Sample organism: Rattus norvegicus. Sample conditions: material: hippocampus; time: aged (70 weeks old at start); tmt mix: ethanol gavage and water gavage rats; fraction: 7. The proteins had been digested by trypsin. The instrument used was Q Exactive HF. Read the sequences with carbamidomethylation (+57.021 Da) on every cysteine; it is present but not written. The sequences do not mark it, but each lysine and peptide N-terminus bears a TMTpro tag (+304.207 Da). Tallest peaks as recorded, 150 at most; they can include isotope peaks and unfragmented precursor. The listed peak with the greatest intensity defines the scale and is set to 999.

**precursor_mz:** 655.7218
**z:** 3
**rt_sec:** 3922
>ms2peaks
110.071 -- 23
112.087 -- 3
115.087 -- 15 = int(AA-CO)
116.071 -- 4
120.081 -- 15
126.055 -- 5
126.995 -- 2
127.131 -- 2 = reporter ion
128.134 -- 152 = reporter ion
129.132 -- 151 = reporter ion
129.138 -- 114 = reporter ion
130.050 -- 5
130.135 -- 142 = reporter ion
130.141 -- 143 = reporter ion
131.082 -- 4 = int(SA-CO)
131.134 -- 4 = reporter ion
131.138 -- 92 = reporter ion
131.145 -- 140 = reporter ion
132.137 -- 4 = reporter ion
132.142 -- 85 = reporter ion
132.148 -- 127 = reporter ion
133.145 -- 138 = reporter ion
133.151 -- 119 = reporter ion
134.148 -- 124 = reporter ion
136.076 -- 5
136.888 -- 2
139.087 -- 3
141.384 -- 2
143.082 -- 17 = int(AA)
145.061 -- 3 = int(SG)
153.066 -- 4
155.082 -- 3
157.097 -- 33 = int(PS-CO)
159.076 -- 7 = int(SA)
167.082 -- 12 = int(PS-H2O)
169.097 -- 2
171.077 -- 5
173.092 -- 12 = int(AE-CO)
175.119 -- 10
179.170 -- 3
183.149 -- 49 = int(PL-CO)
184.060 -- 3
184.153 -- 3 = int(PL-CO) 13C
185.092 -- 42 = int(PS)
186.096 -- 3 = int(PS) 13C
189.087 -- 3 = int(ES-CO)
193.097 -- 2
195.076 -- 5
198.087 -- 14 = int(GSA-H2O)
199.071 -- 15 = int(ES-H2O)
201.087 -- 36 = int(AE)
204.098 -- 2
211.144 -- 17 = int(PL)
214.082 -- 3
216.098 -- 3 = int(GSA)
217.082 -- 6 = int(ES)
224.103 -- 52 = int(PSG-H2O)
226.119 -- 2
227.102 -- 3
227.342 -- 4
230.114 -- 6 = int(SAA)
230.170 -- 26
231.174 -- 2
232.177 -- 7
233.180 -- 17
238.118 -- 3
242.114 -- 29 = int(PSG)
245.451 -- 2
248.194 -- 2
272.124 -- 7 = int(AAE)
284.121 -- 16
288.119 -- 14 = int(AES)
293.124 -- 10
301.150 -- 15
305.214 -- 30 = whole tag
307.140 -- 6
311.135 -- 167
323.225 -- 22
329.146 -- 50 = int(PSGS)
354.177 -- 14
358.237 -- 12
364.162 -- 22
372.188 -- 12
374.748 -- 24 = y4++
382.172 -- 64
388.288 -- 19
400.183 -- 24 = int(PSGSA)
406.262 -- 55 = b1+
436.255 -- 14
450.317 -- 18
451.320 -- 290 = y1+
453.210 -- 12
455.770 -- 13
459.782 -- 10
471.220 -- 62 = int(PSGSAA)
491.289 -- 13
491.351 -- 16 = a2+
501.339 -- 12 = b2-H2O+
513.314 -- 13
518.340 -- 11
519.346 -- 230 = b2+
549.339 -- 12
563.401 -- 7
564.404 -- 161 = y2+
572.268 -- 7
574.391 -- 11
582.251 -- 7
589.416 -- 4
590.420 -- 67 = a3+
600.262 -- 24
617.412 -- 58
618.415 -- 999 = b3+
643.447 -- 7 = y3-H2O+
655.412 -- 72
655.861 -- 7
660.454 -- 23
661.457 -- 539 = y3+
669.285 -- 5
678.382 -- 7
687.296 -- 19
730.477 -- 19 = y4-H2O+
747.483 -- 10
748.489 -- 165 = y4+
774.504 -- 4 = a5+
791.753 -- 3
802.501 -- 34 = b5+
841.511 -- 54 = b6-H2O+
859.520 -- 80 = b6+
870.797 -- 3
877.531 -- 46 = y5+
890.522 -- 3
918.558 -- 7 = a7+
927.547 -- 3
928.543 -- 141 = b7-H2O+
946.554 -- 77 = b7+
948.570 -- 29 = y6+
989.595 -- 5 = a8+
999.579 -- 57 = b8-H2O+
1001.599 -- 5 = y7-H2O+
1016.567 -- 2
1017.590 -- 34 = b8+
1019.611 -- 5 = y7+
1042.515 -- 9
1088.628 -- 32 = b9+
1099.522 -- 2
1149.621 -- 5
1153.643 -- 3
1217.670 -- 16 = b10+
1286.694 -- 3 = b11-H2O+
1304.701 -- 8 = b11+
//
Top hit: TLVPSGSAAESPLK (prob. 99%)
Modifications: only the fixed ones
Monoisotopic mass: 1964.1439 Da
Error: -0.2 ppm
Backbone bonds with an ion: 12 of 13
Observed mass: 1964.144 Da
Order not shown by the fragments: P4-S5